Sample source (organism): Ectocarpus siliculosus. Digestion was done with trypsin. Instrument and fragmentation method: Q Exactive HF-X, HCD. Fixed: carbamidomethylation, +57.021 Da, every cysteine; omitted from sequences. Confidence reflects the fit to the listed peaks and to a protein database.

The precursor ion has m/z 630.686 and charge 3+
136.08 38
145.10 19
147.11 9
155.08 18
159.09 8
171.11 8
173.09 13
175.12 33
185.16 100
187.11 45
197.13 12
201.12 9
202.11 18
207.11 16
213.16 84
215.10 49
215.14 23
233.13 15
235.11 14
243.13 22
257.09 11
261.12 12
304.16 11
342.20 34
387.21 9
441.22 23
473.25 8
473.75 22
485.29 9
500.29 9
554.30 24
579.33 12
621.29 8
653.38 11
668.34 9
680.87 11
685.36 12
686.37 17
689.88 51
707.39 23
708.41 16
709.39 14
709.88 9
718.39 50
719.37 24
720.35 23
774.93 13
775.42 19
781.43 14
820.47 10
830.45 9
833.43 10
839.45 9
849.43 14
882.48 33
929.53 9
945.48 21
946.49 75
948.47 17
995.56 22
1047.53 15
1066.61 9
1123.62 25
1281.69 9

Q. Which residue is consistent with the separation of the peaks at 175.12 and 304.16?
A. A residue mass of 129.04, that of glutamate (E), matches the observed gap of 129.04.

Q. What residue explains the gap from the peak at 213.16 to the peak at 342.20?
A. The distance between the peaks is 129.04, which fits the residue mass of glutamate (E), 129.04.

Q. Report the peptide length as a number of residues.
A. 18 amino acid residues.

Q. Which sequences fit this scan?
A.
1. VLELGPGTGALTQVLHER (99%)

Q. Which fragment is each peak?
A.
ion	m/z
y1 +R	175.12
y2 +E	304.16
y3 +H	441.22
y4 +L	554.30
y5 +V	653.38
y6 +Q	781.43
y7 +T	882.48
y8 +L	995.56
y9 +A	1066.61
y10 +G	1123.62
y12 +GT	1281.69
y13++ +P	689.88
y14++ +G	718.39
y15++ +L	774.93
y16++ +E	839.45
b2 +VL	213.16
b3 +E	342.20
y13-H2O++	680.87
y14-H2O++	709.39
y14-NH3++	709.88
y16-H2O++	830.45
a2	185.16
internal GP	155.08
internal LG	171.11
internal LT-H2O	197.13
internal LT	215.14
internal LE	243.13

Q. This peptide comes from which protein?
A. rRNA adenine N(6)-methyltransferase (Esi_0060_0102, D8LQU4), residues 168 to 185.

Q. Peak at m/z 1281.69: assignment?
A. m/z 1281.69 is assigned as y12, that is, the last 12 residues (GTGALTQVLHER), charge 1+.

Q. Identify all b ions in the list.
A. b2 and b3.